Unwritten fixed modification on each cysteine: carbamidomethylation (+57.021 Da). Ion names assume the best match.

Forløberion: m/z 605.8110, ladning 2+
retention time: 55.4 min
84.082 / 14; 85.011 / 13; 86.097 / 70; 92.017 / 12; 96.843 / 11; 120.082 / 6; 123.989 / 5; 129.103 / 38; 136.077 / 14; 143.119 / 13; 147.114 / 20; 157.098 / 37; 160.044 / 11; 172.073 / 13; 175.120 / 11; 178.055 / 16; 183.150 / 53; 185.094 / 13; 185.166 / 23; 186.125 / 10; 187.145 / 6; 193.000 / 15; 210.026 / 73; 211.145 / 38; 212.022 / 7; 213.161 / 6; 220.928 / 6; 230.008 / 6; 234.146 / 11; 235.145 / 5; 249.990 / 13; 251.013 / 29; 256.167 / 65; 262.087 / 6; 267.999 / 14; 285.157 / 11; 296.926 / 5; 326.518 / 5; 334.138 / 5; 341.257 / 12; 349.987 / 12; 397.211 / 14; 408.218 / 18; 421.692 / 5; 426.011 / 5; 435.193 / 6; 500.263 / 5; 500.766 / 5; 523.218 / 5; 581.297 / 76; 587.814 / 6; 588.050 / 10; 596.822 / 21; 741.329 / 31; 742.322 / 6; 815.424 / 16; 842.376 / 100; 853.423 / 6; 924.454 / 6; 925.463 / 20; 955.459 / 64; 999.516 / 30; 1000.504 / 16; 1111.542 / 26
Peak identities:
y(1)	147.11
y(2)	234.15
y(3)	397.21
y(5)	581.30
y(6)	741.33
y(7)	842.38
y(7)^2	421.69
y(8)	955.46
y(10)	1111.54
b(2)	157.10
b(3)	256.17
a(2)	129.10
internal-PS	185.09
internal-VI-28	185.17
internal-VI	213.16
internal-TC	262.09
internal-PSYS	435.19
immonium K-17	84.08
immonium L/I	86.10
immonium Y	136.08
Ranked matches:
1. VGVITCPSYSK | very high, 99%
PTMs: only the fixed ones; Molecular formula: C53H87N13O17S; Precursor mass error: +0.9 ppm; Share of listed intensity explained: 51%; Backbone bonds with an ion: 9 of 10; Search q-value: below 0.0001; Observed mass: 1209.607 Da; Residues the ladder does not order: P7-S8

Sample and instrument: The digestion used trypsin. Instrument: Q Exactive.